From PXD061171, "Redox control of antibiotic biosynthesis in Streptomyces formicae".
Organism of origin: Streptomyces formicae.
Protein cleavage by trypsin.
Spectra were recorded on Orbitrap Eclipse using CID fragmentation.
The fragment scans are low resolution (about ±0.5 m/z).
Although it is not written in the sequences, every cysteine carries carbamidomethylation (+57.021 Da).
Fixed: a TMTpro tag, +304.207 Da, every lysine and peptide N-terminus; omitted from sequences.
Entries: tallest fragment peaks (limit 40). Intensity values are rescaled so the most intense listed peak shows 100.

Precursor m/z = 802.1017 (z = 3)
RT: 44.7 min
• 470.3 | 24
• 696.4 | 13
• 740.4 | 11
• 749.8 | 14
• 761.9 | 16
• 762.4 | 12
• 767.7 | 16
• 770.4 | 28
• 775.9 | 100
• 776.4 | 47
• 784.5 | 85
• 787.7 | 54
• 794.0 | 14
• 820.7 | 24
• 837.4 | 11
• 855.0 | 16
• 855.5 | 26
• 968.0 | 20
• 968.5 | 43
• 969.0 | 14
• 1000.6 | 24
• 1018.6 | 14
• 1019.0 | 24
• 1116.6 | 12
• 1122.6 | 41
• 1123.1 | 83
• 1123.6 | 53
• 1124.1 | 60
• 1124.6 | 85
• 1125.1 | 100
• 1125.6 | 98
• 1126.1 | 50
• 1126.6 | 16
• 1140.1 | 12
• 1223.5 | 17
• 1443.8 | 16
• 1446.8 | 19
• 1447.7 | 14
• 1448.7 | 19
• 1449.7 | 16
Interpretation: TPVRPAPSAPSASGQPETPPR, 90%
Mods: only the fixed ones
Molecular formula: C98[13C]7H171N29[15N]2O33
Theoretical neutral mass: 2403.2831 Da
Cleavages seen: 7 of 20
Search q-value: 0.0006
Protein match: Putative regulatory protein (KY5_5462, A0A291QFA1)
Order not shown by the fragments: T1-P5, A6-A9, P10-A12, G14-Q15, P16-E17, P19-R21
What each peak is: 968.5 is y9 | 855.5 is b5 | 1019.0 is b18(2+) | 470.3 is y4 | 968.0 is b17(2+) | 1223.5 is y12 | 855.0 is b15(2+) | 696.4 is y6 | 762.4 is b13(2+) | 837.4 is b5-H2O | 740.4 is b4-H2O or y15(2+)